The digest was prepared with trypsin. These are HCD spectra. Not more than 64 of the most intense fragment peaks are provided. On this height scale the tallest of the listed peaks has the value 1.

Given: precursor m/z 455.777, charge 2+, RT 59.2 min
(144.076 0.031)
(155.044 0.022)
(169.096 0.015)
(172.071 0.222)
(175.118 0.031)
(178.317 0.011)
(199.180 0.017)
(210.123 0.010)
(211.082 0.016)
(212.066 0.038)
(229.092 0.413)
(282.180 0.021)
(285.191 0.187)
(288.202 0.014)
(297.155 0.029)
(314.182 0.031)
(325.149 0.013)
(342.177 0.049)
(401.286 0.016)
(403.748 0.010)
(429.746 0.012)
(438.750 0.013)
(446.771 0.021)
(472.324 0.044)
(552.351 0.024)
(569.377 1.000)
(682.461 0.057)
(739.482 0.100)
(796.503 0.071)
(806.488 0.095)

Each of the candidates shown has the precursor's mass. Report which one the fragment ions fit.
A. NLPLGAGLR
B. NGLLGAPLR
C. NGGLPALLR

C, peptide NGGLPALLR. The b and y ion matches total 3 for A, 5 for B and 12 for C.

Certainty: confident, 99%
Peak assignments:
| m/z | ion |
|---|---|
| 144.076 | a2 |
| 155.044 | b2-NH3 |
| 169.096 | PA internal |
| 172.071 | b2 |
| 175.118 | y1 |
| 211.082 | b3-H2O |
| 212.066 | b3-NH3 |
| 229.092 | b3 |
| 282.180 | LPA internal |
| 285.191 | y5++ |
| 288.202 | y2 |
| 314.182 | a4 |
| 325.149 | b4-NH3 |
| 342.177 | b4 |
| 401.286 | y3 |
| 446.771 | precursor-H2O++ |
| 472.324 | y4 |
| 552.351 | y5-NH3 |
| 569.377 | y5 |
| 682.461 | y6 |
| 739.482 | y7 |
| 796.503 | y8 |